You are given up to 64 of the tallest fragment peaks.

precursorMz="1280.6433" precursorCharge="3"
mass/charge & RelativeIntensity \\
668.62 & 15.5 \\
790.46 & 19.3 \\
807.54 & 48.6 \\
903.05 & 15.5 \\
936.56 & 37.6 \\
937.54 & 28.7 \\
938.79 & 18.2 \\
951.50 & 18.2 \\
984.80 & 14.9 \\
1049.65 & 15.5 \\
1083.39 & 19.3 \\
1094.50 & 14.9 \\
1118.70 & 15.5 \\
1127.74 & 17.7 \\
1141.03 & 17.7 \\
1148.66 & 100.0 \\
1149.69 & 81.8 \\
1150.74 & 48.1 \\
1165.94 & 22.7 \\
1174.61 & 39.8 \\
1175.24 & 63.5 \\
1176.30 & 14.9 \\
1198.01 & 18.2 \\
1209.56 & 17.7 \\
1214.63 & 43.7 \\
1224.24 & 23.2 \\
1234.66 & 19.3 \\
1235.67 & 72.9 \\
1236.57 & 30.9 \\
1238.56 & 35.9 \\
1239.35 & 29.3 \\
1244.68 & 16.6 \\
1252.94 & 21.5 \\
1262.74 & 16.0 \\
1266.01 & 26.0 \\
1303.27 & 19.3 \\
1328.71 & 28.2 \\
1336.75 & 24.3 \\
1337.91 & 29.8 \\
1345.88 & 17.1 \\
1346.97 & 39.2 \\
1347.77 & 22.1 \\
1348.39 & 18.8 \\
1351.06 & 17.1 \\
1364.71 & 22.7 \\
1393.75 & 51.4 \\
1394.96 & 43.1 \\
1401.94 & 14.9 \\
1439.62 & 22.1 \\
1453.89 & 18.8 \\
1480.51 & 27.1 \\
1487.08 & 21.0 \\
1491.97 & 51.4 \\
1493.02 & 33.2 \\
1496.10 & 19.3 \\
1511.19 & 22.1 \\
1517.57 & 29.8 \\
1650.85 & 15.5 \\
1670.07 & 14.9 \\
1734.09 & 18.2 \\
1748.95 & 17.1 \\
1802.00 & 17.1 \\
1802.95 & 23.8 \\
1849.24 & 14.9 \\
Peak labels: y7 at 807.54, y8 at 936.56, y10 at 1148.66, y11 at 1235.67, y12 at 1336.75, y13 at 1393.75, y21^2 at 1174.61, y22^2 at 1238.56, y32^2 at 1748.95, y33^3 at 1209.56, b13 at 1364.71, b22^2 at 1224.24, b23^2 at 1252.94, b24^2 at 1303.27, b25^2 at 1346.97, b28^2 at 1517.57, b12-NH3 at 1234.66, b25-H2O^2 at 1337.91, b31-H2O^2 at 1650.85, y7-NH3 or y14^2 at 790.46, y8 M+1 at 937.54, y10 M+1 at 1149.69, y11 M+1 at 1236.57
Likeliest peptide: VN[Deamidated]ETSTSMLSSLLKPLTGWLTWGTSPDEPSTFTVR
Confidence: fair, 70%
Also possible: anything else (speculative, 30%)

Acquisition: Taxonomy: Trypanosoma brucei brucei TREU927. Sample details: strain: TREU927; material: affinity-purified mitoribosomal small subunit assembly intermediate. Proteolysis was carried out with trypsin. Mass spectrometer used: LTQ Orbitrap Elite. Fragment masses are of low resolution, good to about 0.5 m/z.